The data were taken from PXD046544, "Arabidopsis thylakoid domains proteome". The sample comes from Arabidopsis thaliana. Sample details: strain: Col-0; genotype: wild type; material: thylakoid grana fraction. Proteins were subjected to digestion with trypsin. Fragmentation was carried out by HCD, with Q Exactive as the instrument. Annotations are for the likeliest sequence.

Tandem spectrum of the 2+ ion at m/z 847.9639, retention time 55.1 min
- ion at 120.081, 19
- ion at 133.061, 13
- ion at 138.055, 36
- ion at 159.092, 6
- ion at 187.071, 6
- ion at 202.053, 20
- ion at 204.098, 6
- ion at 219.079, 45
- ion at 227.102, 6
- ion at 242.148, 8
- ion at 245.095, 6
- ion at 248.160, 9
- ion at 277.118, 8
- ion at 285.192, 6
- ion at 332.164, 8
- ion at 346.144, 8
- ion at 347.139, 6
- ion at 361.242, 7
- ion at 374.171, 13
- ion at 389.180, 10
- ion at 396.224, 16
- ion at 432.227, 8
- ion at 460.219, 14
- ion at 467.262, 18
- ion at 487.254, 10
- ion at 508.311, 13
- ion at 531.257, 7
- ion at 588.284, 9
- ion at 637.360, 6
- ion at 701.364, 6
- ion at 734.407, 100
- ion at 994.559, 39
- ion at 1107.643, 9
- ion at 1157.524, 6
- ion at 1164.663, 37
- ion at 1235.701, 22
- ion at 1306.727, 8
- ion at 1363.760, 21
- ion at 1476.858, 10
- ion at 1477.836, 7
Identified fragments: 120.081 is imm. F; 219.079 is b2+; 227.102 is internal PE; 242.148 is internal LGA; 248.160 is y2+; 277.118 is internal EF; 332.164 is b3+; 361.242 is y3+; 374.171 is internal PEF; 389.180 is b4+; 396.224 is b5-CH4SO+; 432.227 is a5+; 460.219 is b5+; 467.262 is b6-CH4SO+; 487.254 is internal FIPE; 508.311 is y4+; 531.257 is b6+; 588.284 is b7+; 637.360 is y5+; 701.364 is b8+; 734.407 is y6+; 994.559 is y8+; 1107.643 is y9+; 1164.663 is y10+; 1235.701 is y11+; 1306.727 is y12+; 1363.760 is y13+; 1476.858 is y14+
Shortlist:
1) AM[Oxidation]LGAAGIFIPEFLTK, confident
PTMs: oxidation on M2 | Elemental formula: C80H127N17O21S | Cleavages seen: 12 of 15 | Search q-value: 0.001 | Measured neutral mass: 1693.913 Da | Residues whose order the peaks leave open: A1-M2, F9-I10, T15-K16